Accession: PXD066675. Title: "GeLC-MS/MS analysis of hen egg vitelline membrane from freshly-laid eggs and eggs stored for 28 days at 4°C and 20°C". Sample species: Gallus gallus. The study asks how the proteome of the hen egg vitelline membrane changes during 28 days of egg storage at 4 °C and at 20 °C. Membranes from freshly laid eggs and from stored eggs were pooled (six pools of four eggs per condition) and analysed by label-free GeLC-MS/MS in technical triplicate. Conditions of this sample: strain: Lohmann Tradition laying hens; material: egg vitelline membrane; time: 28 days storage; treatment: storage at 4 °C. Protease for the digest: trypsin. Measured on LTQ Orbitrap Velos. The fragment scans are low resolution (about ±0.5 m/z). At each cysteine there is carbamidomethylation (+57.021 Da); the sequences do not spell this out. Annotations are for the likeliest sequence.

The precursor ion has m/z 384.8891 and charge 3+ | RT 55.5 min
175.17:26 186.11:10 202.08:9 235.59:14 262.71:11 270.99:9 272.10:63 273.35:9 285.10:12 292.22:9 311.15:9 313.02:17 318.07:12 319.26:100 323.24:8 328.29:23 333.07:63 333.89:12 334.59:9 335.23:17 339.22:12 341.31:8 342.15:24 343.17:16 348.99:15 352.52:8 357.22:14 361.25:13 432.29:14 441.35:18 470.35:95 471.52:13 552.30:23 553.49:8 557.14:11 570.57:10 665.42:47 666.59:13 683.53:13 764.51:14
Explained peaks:
175.17,y1+
272.10,y2+
470.35,y4+
292.22,y5++
323.24,y8+++
683.53,b6+
441.35,b8++
665.42,b6-H2O+ or y6-NH3+
471.52,y4+ 13C
Peptide call: EGHFVLVVPR
Certainty: 99%
Modified residues: none
Calculated mass: 1151.6451 Da
Precursor error: +0.3 ppm
Intensity explained: 35%
Species: Gallus gallus
Specificity: one end was not made by the enzyme
Order not shown by the fragments: E1-G2, H3-V5